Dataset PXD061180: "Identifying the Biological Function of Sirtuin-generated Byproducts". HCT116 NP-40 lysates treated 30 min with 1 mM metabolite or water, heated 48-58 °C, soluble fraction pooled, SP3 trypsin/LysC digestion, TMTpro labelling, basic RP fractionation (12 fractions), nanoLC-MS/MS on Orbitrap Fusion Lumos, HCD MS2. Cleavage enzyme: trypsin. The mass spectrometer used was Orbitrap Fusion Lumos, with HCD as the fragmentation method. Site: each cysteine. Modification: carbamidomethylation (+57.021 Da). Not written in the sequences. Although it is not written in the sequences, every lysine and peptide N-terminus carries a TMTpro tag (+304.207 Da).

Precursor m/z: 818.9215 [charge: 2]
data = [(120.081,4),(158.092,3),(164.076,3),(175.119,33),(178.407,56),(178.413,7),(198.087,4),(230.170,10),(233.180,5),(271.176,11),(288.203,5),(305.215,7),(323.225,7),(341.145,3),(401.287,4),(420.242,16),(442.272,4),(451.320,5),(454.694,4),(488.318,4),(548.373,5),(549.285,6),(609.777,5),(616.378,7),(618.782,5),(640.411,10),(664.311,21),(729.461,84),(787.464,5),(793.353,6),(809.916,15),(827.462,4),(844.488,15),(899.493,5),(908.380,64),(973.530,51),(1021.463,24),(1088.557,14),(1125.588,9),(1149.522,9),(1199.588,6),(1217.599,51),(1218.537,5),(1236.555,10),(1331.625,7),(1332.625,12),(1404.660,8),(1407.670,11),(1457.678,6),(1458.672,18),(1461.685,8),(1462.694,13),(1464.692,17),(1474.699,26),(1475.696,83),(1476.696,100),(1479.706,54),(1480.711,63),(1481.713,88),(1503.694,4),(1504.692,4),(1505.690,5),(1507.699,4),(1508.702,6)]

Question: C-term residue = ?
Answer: Arginine [R].

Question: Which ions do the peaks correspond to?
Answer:
m/z 158.092: y1-NH3
m/z 175.119: y1
m/z 271.176: y2-NH3
m/z 288.203: y2
m/z 305.215: whole tag
m/z 401.287: y3
m/z 420.242: b1
m/z 488.318: y4
m/z 549.285: b2
m/z 616.378: y5
m/z 664.311: b3
m/z 729.461: y6
m/z 793.353: b4
m/z 809.916: precursor-H2O 2+
m/z 827.462: y7-NH3
m/z 844.488: y7
m/z 908.380: b5
m/z 973.530: y8
m/z 1021.463: b6
m/z 1088.557: y9
m/z 1149.522: b7
m/z 1199.588: y10-H2O
m/z 1217.599: y10
m/z 1218.537: b8-H2O
m/z 1236.555: b8
m/z 1331.625: b9-H2O

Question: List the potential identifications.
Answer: DEDEDIQSILR (very high, 99%)

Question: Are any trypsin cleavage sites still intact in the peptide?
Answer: None.

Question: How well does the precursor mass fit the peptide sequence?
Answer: Expected m/z 818.9211; deviation +0.5 ppm.

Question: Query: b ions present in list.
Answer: b1, b2, b3, b4, b5, b6, b7 and b8.